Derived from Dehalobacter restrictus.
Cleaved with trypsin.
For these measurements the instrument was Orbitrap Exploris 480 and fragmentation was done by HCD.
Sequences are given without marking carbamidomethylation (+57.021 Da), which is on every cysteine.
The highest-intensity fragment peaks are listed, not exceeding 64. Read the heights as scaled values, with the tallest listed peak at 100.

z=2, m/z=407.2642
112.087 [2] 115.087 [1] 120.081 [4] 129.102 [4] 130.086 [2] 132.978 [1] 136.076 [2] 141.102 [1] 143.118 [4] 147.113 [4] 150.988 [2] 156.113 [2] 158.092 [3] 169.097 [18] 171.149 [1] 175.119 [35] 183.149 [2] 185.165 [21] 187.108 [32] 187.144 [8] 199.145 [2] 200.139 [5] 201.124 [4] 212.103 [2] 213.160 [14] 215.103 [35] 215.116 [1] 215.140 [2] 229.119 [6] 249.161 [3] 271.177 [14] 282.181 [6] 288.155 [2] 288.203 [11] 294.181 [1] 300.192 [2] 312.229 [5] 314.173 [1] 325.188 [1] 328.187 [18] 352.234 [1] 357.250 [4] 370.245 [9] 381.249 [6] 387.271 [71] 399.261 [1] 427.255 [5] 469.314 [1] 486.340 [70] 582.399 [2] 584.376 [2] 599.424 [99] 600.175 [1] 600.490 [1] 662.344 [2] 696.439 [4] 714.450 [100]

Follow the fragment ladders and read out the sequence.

Taking the precursor at m/z 407.2642 with its charge of 2+, we get a neutral mass of 812.514 Da.

y-ion series, C-terminus onward, starting at 19.018 (water plus a proton):
y1 175.119: +156.101 = R
y2 288.203: +113.084 = L/I
y3 387.271: +99.068 = V
y4 486.340: +99.069 = V
y5 599.424: +113.084 = L/I
y6 714.450: +115.026 = D
From the final y ion to the whole peptide (MH+): 99.07 = V

b ladder (N-terminus first), start = proton (1.007):
b2 215.103: +214.096 = possibly D + V
b3 328.187: +113.084 = L/I
b4 427.255: +99.068 = V
Subtract the last b ion from the whole peptide (MH+, less water): 368.26 = residues left unassigned

Peptide match VDLVVIR; calc. mass 812.512 Da. Telling L from I takes more than these masses.

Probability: 0.99
Ions assigned:
ion	m/z
y1	175.119
y2	288.203
y3	387.271
y4	486.340
y5	599.424
y6	714.450
b2	215.103
b3	328.187
b4	427.255
y1-NH3	158.092
y2-NH3	271.177
y3-NH3	370.245
y4-NH3	469.314
y5-NH3	582.399
y6-H2O	696.439
a2	187.108
a3	300.192
a4	399.261
internal VV-CO	171.149
internal LV-CO	185.165
internal VV	199.145
internal DL-CO	201.124
internal LV	213.160
internal DL	229.119
internal LVV	312.229
imm. R-NH3	112.087